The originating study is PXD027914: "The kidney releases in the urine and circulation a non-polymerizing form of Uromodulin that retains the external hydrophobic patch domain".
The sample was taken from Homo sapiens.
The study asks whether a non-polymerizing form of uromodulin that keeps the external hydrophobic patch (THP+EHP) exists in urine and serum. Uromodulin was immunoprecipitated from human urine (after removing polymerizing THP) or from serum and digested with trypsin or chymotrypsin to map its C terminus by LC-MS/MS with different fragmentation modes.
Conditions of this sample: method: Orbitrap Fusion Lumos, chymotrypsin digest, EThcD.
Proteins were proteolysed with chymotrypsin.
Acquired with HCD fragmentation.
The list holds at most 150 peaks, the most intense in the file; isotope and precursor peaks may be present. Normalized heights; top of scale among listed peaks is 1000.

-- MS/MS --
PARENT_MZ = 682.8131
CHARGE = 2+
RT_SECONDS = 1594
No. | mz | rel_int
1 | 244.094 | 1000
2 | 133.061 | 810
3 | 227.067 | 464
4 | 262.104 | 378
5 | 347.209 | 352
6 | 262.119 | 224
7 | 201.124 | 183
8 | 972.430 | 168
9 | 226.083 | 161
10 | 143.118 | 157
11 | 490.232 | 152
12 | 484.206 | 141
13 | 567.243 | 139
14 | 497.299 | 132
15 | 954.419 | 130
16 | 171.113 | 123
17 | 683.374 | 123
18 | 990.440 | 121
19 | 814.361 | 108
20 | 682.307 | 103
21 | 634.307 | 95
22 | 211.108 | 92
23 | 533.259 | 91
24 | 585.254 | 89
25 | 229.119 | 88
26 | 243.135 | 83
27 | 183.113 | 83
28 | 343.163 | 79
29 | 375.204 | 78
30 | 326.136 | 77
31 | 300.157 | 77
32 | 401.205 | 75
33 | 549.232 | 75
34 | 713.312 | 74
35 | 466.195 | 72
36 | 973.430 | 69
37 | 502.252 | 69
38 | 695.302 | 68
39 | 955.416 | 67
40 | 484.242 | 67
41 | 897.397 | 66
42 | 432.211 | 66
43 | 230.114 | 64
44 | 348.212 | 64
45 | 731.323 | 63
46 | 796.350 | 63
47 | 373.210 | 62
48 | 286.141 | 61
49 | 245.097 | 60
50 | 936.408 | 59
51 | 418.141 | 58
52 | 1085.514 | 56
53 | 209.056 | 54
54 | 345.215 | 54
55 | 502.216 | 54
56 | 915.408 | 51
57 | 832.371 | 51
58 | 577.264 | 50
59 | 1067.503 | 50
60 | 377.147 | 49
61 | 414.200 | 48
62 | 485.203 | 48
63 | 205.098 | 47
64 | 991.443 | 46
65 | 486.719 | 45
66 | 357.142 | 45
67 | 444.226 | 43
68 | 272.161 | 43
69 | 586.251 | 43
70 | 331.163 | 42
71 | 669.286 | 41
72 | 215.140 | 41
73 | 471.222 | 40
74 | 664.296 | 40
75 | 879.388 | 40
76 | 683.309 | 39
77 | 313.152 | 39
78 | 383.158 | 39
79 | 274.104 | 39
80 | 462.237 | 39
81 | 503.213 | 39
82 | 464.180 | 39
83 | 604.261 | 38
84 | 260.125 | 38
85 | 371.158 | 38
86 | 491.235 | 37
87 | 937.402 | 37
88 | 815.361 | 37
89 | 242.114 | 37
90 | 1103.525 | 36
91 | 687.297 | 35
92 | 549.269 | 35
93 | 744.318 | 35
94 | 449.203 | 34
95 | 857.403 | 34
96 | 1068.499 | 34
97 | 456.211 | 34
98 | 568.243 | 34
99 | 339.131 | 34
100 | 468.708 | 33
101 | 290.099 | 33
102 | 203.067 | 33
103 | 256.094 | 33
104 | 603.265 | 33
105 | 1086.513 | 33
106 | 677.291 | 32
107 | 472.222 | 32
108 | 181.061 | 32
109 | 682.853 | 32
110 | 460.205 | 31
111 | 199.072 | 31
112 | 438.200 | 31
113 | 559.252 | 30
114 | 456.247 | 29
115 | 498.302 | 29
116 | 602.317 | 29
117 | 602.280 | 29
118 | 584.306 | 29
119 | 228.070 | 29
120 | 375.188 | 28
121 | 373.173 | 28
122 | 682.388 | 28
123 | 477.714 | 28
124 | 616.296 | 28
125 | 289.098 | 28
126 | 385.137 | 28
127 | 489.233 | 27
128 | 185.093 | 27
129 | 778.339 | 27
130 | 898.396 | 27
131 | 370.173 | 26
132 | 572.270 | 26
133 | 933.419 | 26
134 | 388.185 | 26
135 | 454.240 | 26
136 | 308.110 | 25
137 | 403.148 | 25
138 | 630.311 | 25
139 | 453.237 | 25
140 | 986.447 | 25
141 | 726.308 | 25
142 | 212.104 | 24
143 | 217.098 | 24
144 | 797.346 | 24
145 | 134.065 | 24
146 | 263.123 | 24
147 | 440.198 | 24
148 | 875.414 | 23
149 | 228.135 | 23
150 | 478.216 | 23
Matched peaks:
133.06  y1 +N
262.10  y2 +E
375.19  y3 +I
432.21  y4 +G
533.26  y5 +T
634.31  y6 +T
229.12  b2 +EV
502.22  b5 +DGT
603.27  b6 +T
731.32  b7 +Q
832.37  b8 +T
933.42  b9 +T
990.44  b10 +G
1103.53  b11 +I
244.09  y2-18
414.20  y4-18
616.30  y6-18
211.11  b2-18
326.14  b3-18
383.16  b4-18
484.21  b5-18
585.25  b6-18
713.31  b7-18
814.36  b8-18
915.41  b9-18
972.43  b10-18
1085.51  b11-18
201.12  a2
143.12  internal GI-28
171.11  internal GI
212.10  internal TQ-18
215.14  internal IE-28
230.11  internal TQ
242.11  internal GTT-18
243.14  internal IE
256.09  internal DGT-18
260.13  internal GTT
272.16  internal TGI
274.10  internal DGT
300.16  internal GIE
313.15  internal TTQ-18
331.16  internal TTQ
373.17  internal VDGT
373.21  internal TTGI
388.19  internal GTTQ
401.21  internal TGIE
134.07  y1 isotope
245.10  y2-18 isotope
815.36  b8-18 isotope
973.43  b10-18 isotope
991.44  b10 isotope
1086.51  b11-18 isotope
Proposed sequence: EVDGTTQTTGIEN
How sure: 99%
Alternatives: n/a
Modified residues: none
Formula: C54H89N15O26
Theoretical neutral mass: 1363.6103 Da
Backbone bonds with an ion: 9 of 12